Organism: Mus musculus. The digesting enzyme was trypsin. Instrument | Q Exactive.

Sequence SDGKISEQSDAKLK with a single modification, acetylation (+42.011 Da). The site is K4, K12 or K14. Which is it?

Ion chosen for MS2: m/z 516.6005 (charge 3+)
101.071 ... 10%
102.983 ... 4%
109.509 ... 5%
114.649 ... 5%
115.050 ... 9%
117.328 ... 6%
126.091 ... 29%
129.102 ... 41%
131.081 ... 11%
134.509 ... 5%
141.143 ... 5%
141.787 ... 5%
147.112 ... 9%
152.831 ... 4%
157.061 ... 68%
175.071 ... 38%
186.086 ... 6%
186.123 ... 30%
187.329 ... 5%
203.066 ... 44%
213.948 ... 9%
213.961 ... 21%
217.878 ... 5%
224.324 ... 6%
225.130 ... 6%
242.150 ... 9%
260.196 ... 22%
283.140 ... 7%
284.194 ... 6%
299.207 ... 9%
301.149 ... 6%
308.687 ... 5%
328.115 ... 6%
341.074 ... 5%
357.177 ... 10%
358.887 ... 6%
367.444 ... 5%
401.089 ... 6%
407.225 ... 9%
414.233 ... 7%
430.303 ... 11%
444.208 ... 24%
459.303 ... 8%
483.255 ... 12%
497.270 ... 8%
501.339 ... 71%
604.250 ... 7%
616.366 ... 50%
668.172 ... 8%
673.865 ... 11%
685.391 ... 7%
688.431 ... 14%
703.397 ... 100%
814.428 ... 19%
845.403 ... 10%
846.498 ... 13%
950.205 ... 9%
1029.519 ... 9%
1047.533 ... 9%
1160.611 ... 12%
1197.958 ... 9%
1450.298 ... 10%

The modification lies on K12, hence SDGKISEQSDAK[Acetyl]LK. Evidence: y1 at 147.112 and y2 at 260.196. Fits K12. Does not fit K14. The signal assigned to y4 at 501.339, y5 at 616.366 and y6 at 703.397 is compatible with K12 and not with K4.

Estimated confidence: almost certain, 99%
Interpreted peaks: 101.071 [imm(Q)], 126.091 [imm(K(ac)-NH3)], 129.102 [y1-H2O], 147.112 [y1], 175.071 [a2], 186.123 [internal GK], 203.066 [b2], 242.150 [internal AK[Acetyl]], 260.196 [y2], 299.207 [internal GKI], 301.149 [internal DGK], 308.687 [y5^2+], 357.177 [internal DAK[Acetyl]], 407.225 [y7-H2O^2+], 414.233 [internal DGKI], 430.303 [y3], 444.208 [internal SDAK[Acetyl]], 483.255 [b5-H2O], 501.339 [y4], 616.366 [y5], 685.391 [y6-H2O], 703.397 [y6], 814.428 [y7-NH3], 845.403 [b8], 1029.519 [y9-H2O], 1047.533 [y9], 1160.611 [y10]